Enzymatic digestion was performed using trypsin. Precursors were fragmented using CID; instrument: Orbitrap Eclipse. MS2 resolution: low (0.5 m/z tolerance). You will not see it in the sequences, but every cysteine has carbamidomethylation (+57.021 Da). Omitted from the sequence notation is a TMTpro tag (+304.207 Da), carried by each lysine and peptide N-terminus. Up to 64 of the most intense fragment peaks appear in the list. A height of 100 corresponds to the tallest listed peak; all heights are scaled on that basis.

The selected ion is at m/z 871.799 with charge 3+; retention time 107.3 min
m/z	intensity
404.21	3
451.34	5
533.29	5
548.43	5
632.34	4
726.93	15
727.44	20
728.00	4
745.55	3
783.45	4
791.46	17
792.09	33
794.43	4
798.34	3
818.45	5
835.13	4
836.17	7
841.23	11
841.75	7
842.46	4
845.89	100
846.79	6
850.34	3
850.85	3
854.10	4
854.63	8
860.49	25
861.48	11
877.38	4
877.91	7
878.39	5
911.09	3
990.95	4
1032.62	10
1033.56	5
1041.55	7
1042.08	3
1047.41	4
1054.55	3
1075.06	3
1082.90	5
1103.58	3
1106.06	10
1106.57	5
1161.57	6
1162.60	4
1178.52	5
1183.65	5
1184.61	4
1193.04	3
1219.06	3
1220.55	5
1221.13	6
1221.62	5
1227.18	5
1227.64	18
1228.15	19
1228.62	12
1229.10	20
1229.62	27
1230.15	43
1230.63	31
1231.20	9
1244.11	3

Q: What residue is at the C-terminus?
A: Arginine [R].

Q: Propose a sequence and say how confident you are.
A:
1. VEVLDGDEIREFLSAGLGFSR (high)

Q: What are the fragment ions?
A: 860.49 (b5), 791.46 (y14^2+), 726.93 (y13^2+), 861.48 (b5 isotope), 1032.62 (b7), 1161.57 (b8), 1033.56 (b7 isotope), 533.29 (b2), 1183.65 (y11), 1162.60 (b8 isotope), 794.43 (y8), 632.34 (b3), 854.10 (b12^2+), 1054.55 (y10), 745.55 (b4), 404.21 (b1)

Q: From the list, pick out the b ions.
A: b1, b2, b3, b4, b5, b7, b8 and b12.

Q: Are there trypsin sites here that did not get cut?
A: 1, after R10.